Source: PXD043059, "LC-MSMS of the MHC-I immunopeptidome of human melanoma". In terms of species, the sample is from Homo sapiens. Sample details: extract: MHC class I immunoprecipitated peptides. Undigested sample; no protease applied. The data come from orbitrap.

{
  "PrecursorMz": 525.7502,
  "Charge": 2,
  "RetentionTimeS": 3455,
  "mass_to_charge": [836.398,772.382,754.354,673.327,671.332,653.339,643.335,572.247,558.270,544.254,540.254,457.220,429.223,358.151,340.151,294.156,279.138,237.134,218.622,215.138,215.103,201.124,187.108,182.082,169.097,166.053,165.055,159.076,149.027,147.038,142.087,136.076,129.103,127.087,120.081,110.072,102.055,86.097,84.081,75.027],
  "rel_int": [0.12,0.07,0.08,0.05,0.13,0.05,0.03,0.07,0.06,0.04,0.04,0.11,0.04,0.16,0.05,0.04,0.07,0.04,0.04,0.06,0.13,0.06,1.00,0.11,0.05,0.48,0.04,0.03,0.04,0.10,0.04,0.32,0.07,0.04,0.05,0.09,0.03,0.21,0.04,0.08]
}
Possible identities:
#1 DVYGHVTLM(+15.99) - 99%
Chemical formula: C46H71N11O15S
Calculated monoisotopic mass: 1049.4852 Da
Backbone bonds with an ion: 4 of 8
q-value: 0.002
From protein: Receptor-type tyrosine-protein phosphatase S (PTPRS, Q13332)
Neutral mass: 1049.486 Da
Order not fixed by the main ion series: D1-V2, Y3-H5, V6-T7
Ions assigned:
* 166.053 = y1
* 279.138 = y2
* 836.398 = y7
* 215.103 = b2
* 572.247 = b5
* 102.055 = y1-CH4SO
* 215.138 = y2-CH4SO
* 754.354 = b7-H2O
* 187.108 = a2
* 544.254 = a5
* 201.124 = internal VT
* 237.134 = internal HV
* 294.156 = internal GHV
* 358.151 = internal YGH
* 457.220 = internal VYGH
* 86.097 = imm(L/I)
* 110.072 = imm(H)
* 136.076 = imm(Y)